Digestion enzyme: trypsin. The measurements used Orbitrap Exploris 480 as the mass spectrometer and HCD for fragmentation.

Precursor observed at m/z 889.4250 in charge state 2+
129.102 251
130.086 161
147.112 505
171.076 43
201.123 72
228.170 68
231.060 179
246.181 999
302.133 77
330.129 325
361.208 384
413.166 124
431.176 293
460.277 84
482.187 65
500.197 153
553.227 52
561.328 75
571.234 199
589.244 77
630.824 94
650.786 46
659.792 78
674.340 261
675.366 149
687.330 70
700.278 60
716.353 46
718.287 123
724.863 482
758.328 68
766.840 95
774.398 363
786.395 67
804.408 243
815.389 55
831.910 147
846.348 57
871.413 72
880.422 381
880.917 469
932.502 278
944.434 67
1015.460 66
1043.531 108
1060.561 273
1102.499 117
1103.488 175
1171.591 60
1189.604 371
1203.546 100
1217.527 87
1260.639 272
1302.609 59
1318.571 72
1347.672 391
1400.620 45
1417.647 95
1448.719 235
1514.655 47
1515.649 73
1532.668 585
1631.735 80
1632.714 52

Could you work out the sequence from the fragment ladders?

At charge 2+, a precursor m/z of 889.4250 gives a neutral mass of 1776.835 Da.

Series: y; read from: C-terminus; start: water plus a proton (19.018):
y1 147.112: +128.094 = K
y2 246.181: +99.069 = V
y3 361.208: +115.027 = D
y4 460.277: +99.069 = V
y5 561.328: +101.051 = T
y6 675.366: +114.038 = N
y7 804.408: +129.042 = E
y8 932.502: +128.094 = K
y9 1060.561: +128.059 = Q
y10 1189.604: +129.043 = E
y11 1260.639: +71.035 = A
y12 1347.672: +87.033 = S
y13 1448.719: +101.047 = T
From the last y ion up to MH+: 329.12 = unidentified residues

b ions: N-terminus first, starting mass one proton (1.007):
b2 231.060: +230.053 = maybe D + D
b3 330.129: +99.069 = V
b4 431.176: +101.047 = T
b6 589.244: +158.068 = maybe A + S, or G + T; order not shown
b7 718.287: +129.043 = E
b8 846.348: +128.061 = Q
b10 1103.488: +257.140 = maybe E + K, or R + T; order not shown
b11 1217.527: +114.039 = N
b12 1318.571: +101.044 = T
b13 1417.647: +99.076 = V
b14 1532.668: +115.021 = D
b15 1631.735: +99.067 = V
Step from the final b ion to the whole peptide (MH+ - H2O): 128.10 = K

Putting the steps together: (230.053 Da)VTSAEQKENTVDVK. This is not a full sequence.

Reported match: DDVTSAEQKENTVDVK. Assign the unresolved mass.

- DD: calculated 230.054, observed 230.053
Peptide mass: 1776.838 Da (calculated).

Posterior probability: 99%
Annotation: 147.112 is y1, 246.181 is y2, 361.208 is y3, 460.277 is y4, 561.328 is y5, 675.366 is y6, 804.408 is y7, 932.502 is y8, 1060.561 is y9, 1189.604 is y10, 1260.639 is y11, 630.824 is y11²⁺, 1347.672 is y12, 674.340 is y12²⁺, 1448.719 is y13, 724.863 is y13²⁺, 774.398 is y14²⁺, 831.910 is y15²⁺, 231.060 is b2, 330.129 is b3, 431.176 is b4, 589.244 is b6, 718.287 is b7, 846.348 is b8, 1103.488 is b10, 1217.527 is b11, 1318.571 is b12, 659.792 is b12²⁺, 1417.647 is b13, 1532.668 is b14, 766.840 is b14²⁺, 1631.735 is b15, 129.102 is y1-H2O, 130.086 is y1-NH3, 228.170 is y2-H2O, 786.395 is y7-H2O, 1043.531 is y9-NH3, 1171.591 is y10-H2O, 716.353 is y13-NH3²⁺, 413.166 is b4-H2O, 500.197 is b5-H2O, 571.234 is b6-H2O, 700.278 is b7-H2O, 650.786 is b12-H2O²⁺, 1400.620 is b13-NH3, 1514.655 is b14-H2O, 1515.649 is b14-NH3, 758.328 is b14-NH3²⁺, 302.133 is a3, 880.422 is parent-H2O²⁺, 880.917 is parent-NH3²⁺, 201.123 is internal VT